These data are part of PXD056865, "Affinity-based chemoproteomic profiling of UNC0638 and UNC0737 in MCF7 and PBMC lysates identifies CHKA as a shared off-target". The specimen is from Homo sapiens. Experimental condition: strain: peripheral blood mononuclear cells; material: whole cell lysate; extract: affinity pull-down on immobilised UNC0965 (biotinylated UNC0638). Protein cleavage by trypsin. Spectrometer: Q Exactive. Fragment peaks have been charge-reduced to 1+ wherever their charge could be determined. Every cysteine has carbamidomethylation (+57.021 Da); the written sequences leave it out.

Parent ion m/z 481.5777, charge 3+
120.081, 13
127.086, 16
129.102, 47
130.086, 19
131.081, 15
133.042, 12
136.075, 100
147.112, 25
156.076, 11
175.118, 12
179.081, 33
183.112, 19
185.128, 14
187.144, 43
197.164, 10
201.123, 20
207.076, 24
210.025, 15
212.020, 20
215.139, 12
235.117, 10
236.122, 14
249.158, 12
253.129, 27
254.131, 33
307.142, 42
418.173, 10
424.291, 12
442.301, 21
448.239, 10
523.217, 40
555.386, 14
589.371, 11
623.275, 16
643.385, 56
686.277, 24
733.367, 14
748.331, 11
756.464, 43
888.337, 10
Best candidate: KVITISDYSECK
ID confidence: confident, 99%
Modified residues: only the fixed ones; Elemental formula: C62H103N15O22S; Monoisotopic mass: 1441.7123 Da; Precursor mass error: -0.7 ppm; Explained intensity: 41%; Bond coverage: 6 of 11; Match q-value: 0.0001; Observed mass: 1441.711 Da; Stretches of unproven order: K1-T4, S6-D7, S9-E10
Matched peaks: 129.102 y1-18; 130.086 y1-17; 133.042 immonium C(cam); 136.075 immonium Y; 147.112 y1; 307.142 y2; 418.173 y3-18; 424.291 b4-18; 442.301 b4; 523.217 y4; 555.386 b5; 686.277 y5; 888.337 y7